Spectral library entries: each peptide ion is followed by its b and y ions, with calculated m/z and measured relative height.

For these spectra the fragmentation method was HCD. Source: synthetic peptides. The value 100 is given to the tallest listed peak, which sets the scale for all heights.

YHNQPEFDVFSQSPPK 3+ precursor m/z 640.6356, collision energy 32
Masse 147.113 Int. 15 [y1]
Masse 244.166 Int. 18 [y2]
Masse 301.130 Int. 21 [b2]
Masse 341.218 Int. 90 [y3]
Masse 385.167 Int. 15 [b6^2]
Masse 395.708 Int. 5 [y7^2]
Masse 415.172 Int. 12 [b3]
Masse 428.250 Int. 33 [y4]
Masse 458.701 Int. 6 [b7^2]
Masse 516.214 Int. 17 [b8^2]
Masse 543.231 Int. 70 [b4]
Masse 556.309 Int. 8 [y5]
Masse 565.749 Int. 8 [b9^2]
Masse 640.812 Int. 4 [y11^2]
Masse 643.341 Int. 63 [y6]
Masse 769.326 Int. 29 [b6]
Masse 790.409 Int. 100 [y7]
Masse 889.478 Int. 16 [y8]
Masse 916.395 Int. 10 [b7]
Masse 1004.505 Int. 20 [y9]
Masse 1031.422 Int. 59 [b8]
Masse 1130.490 Int. 23 [b9]
Masse 1151.573 Int. 13 [y10]
Masse 1277.559 Int. 4 [b10]

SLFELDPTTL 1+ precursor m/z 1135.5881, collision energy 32
Masse 201.123 Int. 28 [b2]
Masse 233.150 Int. 36 [y2]
Masse 348.192 Int. 37 [b3]
Masse 431.250 Int. 100 [y4]
Masse 477.234 Int. 43 [b4]
Masse 546.277 Int. 12 [y5]
Masse 705.345 Int. 17 [b6]

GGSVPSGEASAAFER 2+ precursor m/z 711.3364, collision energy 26
Masse 175.119 Int. 1 [y1]
Masse 202.082 Int. 9 [b3]
Masse 301.151 Int. 10 [b4]
Masse 451.230 Int. 2 [y3]
Masse 522.267 Int. 2 [y4]
Masse 561.265 Int. 100 [y11^2]
Masse 593.304 Int. 2 [y5]
Masse 610.799 Int. 5 [y12^2]
Masse 680.336 Int. 4 [y6]
Masse 751.373 Int. 6 [y7]
Masse 880.416 Int. 2 [y8]
Masse 937.437 Int. 6 [y9]
Masse 1024.469 Int. 7 [y10]
Masse 1121.522 Int. 72 [y11]

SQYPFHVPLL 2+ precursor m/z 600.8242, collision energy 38
Masse 132.102 Int. 7 [y1]
Masse 216.098 Int. 100 [b2]
Masse 245.186 Int. 7 [y2]
Masse 342.239 Int. 17 [y3]
Masse 379.161 Int. 9 [b3]
Masse 380.674 Int. 2 [b6^2]
Masse 441.307 Int. 3 [y4]
Masse 623.282 Int. 1 [b5]
Masse 760.341 Int. 7 [b6]
Masse 822.487 Int. 2 [y7]
Masse 859.410 Int. 6 [b7]
Masse 985.551 Int. 2 [y8]

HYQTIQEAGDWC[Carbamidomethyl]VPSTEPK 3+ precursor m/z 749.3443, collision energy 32
Masse 147.113 Int. 4 [y1]
Masse 244.166 Int. 37 [y2]
Masse 301.130 Int. 9 [b2]
Masse 322.164 Int. 2 [b5^2]
Masse 329.674 Int. 14 [y6^2]
Masse 429.188 Int. 6 [b3]
Masse 450.714 Int. 9 [b7^2]
Masse 474.256 Int. 4 [y4]
Masse 530.236 Int. 14 [b4]
Masse 561.288 Int. 9 [y5]
Masse 643.320 Int. 26 [b5]
Masse 658.341 Int. 100 [y6]
Masse 665.297 Int. 4 [b11^2]
Masse 745.312 Int. 2 [b12^2]
Masse 757.409 Int. 26 [y7]
Masse 771.378 Int. 17 [b6]
Masse 843.372 Int. 3 [b14^2]
Masse 900.421 Int. 18 [b7]
Masse 917.440 Int. 29 [y8]
Masse 971.458 Int. 9 [b8]
Masse 1028.480 Int. 4 [b9]
Masse 1103.519 Int. 10 [y9]
Masse 1143.506 Int. 32 [b10]
Masse 1218.546 Int. 3 [y10]
Masse 1275.567 Int. 8 [y11]
Masse 1329.586 Int. 2 [b11]
Masse 1346.604 Int. 3 [y12]
Masse 1475.647 Int. 2 [y13]
Masse 1489.616 Int. 3 [b12]
Masse 1588.685 Int. 2 [b13]

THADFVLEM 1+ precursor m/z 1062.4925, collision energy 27
Masse 239.114 Int. 22 [b2]
Masse 310.151 Int. 24 [b3]
Masse 392.185 Int. 3 [y3]
Masse 425.178 Int. 26 [b4]
Masse 572.246 Int. 51 [b5]
Masse 671.315 Int. 100 [b6]
Masse 784.399 Int. 53 [b7]
Masse 913.441 Int. 48 [b8]

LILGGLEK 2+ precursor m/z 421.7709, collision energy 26
Masse 147.113 Int. 2 [y1]
Masse 227.175 Int. 26 [b2]
Masse 276.155 Int. 6 [y2]
Masse 308.687 Int. 4 [y6^2]
Masse 389.239 Int. 1 [y3]
Masse 446.261 Int. 4 [y4]
Masse 503.282 Int. 25 [y5]
Masse 616.366 Int. 100 [y6]
Masse 729.451 Int. 9 [y7]

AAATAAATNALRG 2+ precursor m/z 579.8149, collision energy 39
Masse 143.081 Int. 72 [b2]
Masse 214.119 Int. 32 [b3]
Masse 232.140 Int. 8 [y2]
Masse 315.166 Int. 23 [b4]
Masse 345.224 Int. 8 [y3]
Masse 386.203 Int. 10 [b5]
Masse 416.262 Int. 9 [y4]
Masse 457.241 Int. 2 [b6]
Masse 530.305 Int. 20 [y5]
Masse 542.299 Int. 2 [b12^2]
Masse 631.352 Int. 48 [y6]
Masse 702.389 Int. 71 [y7]
Masse 773.426 Int. 100 [y8]
Masse 844.464 Int. 64 [y9]
Masse 927.489 Int. 2 [b11]
Masse 945.511 Int. 29 [y10]
Masse 1016.548 Int. 14 [y11]
Masse 1087.585 Int. 1 [y12]

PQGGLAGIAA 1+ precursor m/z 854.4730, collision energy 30
Masse 226.119 Int. 71 [b2]
Masse 283.140 Int. 36 [b3]
Masse 340.162 Int. 72 [b4]
Masse 453.246 Int. 92 [b5]
Masse 524.283 Int. 85 [b6]
Masse 581.304 Int. 78 [b7]
Masse 694.388 Int. 100 [b8]
Masse 765.425 Int. 43 [b9]

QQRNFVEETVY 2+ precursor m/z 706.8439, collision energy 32
Masse 182.081 Int. 66 [y1]
Masse 281.150 Int. 21 [y2]
Masse 337.672 Int. 26 [b5^2]
Masse 387.206 Int. 20 [b6^2]
Masse 413.226 Int. 14 [b3]
Masse 451.728 Int. 37 [b7^2]
Masse 516.249 Int. 28 [b8^2]
Masse 527.268 Int. 11 [b4]
Masse 674.337 Int. 42 [b5]
Masse 773.405 Int. 100 [b6]
Masse 902.448 Int. 75 [b7]
Masse 1031.490 Int. 71 [b8]
Masse 1132.538 Int. 43 [b9]

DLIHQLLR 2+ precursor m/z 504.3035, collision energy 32
Masse 175.119 Int. 17 [y1]
Masse 229.118 Int. 38 [b2]
Masse 288.203 Int. 6 [y2]
Masse 333.706 Int. 100 [y5^2]
Masse 342.202 Int. 3 [b3]
Masse 390.248 Int. 36 [y6^2]
Masse 401.287 Int. 17 [y3]
Masse 446.790 Int. 10 [y7^2]
Masse 479.261 Int. 9 [b4]
Masse 529.346 Int. 57 [y4]
Masse 607.320 Int. 6 [b5]
Masse 666.405 Int. 100 [y5]
Masse 720.404 Int. 5 [b6]
Masse 779.489 Int. 26 [y6]
Masse 833.488 Int. 2 [b7]

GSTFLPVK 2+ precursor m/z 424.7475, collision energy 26
Masse 145.061 Int. 14 [b2]
Masse 147.113 Int. 24 [y1]
Masse 246.181 Int. 6 [y2]
Masse 302.197 Int. 11 [y5^2]
Masse 343.234 Int. 100 [y3]
Masse 352.721 Int. 9 [y6^2]
Masse 393.177 Int. 2 [b4]
Masse 456.318 Int. 73 [y4]
Masse 603.386 Int. 88 [y5]
Masse 704.434 Int. 44 [y6]

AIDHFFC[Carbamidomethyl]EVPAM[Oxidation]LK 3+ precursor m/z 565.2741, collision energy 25
Masse 185.128 Int. 2 [b2]
Masse 288.165 Int. 25 [y5^2]
Masse 337.699 Int. 2 [y6^2]
Masse 366.179 Int. 1 [b6^2]
Masse 407.232 Int. 2 [y3]
Masse 446.195 Int. 5 [b7^2]
Masse 478.269 Int. 3 [y4]
Masse 510.716 Int. 18 [b8^2]
Masse 560.250 Int. 3 [b9^2]
Masse 575.322 Int. 100 [y5]
Masse 584.283 Int. 4 [b5]
Masse 674.391 Int. 6 [y6]
Masse 731.351 Int. 9 [b6]
Masse 755.347 Int. 3 [y12^2]
Masse 803.433 Int. 3 [y7]
Masse 891.382 Int. 8 [b7]
Masse 1020.424 Int. 48 [b8]
Masse 1119.493 Int. 7 [b9]

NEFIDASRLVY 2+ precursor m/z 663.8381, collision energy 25
Masse 182.081 Int. 20 [y1]
Masse 244.093 Int. 94 [b2]
Masse 281.150 Int. 12 [y2]
Masse 391.161 Int. 100 [b3]
Masse 467.225 Int. 52 [b8^2]
Masse 504.245 Int. 12 [b4]
Masse 523.767 Int. 29 [b9^2]
Masse 542.295 Int. 3 [y9^2]
Masse 550.335 Int. 6 [y4]
Masse 573.301 Int. 8 [b10^2]
Masse 619.272 Int. 3 [b5]
Masse 637.367 Int. 14 [y5]
Masse 708.404 Int. 17 [y6]
Masse 823.431 Int. 68 [y7]
Masse 933.442 Int. 8 [b8]
Masse 936.515 Int. 46 [y8]
Masse 1046.526 Int. 21 [b9]
Masse 1083.583 Int. 44 [y9]
Masse 1145.595 Int. 9 [b10]